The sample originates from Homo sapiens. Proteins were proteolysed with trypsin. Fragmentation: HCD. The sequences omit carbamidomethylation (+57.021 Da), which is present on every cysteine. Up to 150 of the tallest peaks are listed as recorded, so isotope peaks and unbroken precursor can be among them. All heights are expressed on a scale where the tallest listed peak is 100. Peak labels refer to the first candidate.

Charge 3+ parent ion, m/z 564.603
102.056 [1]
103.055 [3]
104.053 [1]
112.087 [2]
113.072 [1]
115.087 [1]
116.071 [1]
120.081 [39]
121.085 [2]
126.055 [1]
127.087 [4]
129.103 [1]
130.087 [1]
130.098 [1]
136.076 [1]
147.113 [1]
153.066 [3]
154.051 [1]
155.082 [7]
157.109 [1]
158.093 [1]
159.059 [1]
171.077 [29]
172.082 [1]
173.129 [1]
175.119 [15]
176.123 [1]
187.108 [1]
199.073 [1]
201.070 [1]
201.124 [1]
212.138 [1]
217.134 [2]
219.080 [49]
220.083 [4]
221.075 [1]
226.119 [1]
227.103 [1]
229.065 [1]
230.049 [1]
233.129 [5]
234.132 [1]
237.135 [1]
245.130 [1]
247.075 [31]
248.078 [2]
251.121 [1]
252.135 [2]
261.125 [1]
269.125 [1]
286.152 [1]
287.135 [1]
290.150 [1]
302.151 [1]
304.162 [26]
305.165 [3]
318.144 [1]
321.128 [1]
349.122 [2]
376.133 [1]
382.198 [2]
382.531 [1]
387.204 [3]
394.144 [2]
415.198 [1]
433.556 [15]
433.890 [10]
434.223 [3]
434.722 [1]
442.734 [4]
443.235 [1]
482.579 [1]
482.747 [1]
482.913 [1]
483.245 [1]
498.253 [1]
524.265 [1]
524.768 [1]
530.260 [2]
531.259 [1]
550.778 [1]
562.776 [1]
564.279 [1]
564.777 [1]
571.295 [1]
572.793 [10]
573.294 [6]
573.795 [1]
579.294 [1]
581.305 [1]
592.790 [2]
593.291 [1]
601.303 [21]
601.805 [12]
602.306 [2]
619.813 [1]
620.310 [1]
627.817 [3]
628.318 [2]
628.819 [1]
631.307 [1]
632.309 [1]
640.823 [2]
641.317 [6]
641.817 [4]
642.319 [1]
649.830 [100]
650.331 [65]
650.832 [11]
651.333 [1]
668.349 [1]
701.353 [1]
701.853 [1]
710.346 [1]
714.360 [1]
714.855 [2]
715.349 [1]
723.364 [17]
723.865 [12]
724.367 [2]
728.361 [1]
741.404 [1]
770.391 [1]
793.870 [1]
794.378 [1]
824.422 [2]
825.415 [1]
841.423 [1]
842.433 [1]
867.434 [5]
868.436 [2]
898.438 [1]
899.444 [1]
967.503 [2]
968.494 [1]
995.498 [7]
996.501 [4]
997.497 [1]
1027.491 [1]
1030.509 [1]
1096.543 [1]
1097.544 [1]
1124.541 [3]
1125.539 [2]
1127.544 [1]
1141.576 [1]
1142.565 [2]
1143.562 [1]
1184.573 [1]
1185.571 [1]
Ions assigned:
ion	m/z
y(1)	175.119
y(2)	304.162
y(4)	530.260
y(5)	631.307
y(7)++	442.734
y(8)++	524.265
y(9)++	572.793
y(10)++	601.303
y(11)++	649.830
y(11)+++	433.556
y(12)++	723.364
y(12)+++	482.579
b(2)	247.075
b(3)	394.144
y(1)-H2O	157.109
y(1)-NH3	158.093
y(2)-H2O	286.152
y(2)-NH3	287.135
y(3)-H2O	415.198
y(7)-NH3	867.434
y(9)-NH3	1127.544
y(10)-NH3	1184.573
y(10)-NH3++	592.790
y(11)-H2O++	640.823
y(11)-NH3++	641.317
y(12)-H2O++	714.360
y(12)-NH3++	714.855
b(2)-H2O	229.065
b(3)-H2O	376.133
a(2)	219.080
internal-PG-CO	127.087
internal-PG	155.082
internal-FP-CO	217.134
internal-PE	227.103
internal-PY-CO	233.129
internal-FP	245.130
internal-PGP	252.135
internal-PY	261.125
internal-FPG	302.151
internal-GPY	318.144
internal-PRTPE	581.305
internal-PGPYPR	668.349
internal-PRTPEE	710.346
immonium E	102.056
immonium M	104.053
immonium R-NH3	112.087
immonium F	120.081
immonium Y	136.076
immonium F isotope	121.085
y(1) isotope	176.123
a(2) isotope	220.083
internal-PY-CO isotope	234.132
b(2) isotope	248.078
y(2) isotope	305.165
y(11)+++ isotope	433.890
y(11)+++ 2nd isotope	434.223
y(7)++ isotope	443.235
y(12)+++ isotope	482.913
y(12)+++ 2nd isotope	483.245
y(8)++ isotope	524.768
y(4) isotope	531.259
y(9)++ isotope	573.294
y(9)++ 2nd isotope	573.795
y(10)-NH3++ isotope	593.291
y(10)++ isotope	601.805
y(10)++ 2nd isotope	602.306
y(5) isotope	632.309
y(11)-NH3++ isotope	641.817
y(11)-NH3++ 2nd isotope	642.319
y(11)++ isotope	650.331
y(11)++ 2nd isotope	650.832
y(11)++ 3rd isotope	651.333
y(12)++ isotope	723.865
y(12)++ 2nd isotope	724.367
y(7)-NH3 isotope	868.436
y(10)-NH3 isotope	1185.571
Top hit: DMFPGPYPRTPEER, firm, 99%
Mods: none
Theoretical neutral mass: 1690.7773 Da
Matched intensity: 83%
Organism: Homo sapiens
Observed mass: 1690.787 Da
Residues whose order the peaks leave open: D1-M2, P8-R9, P11-E12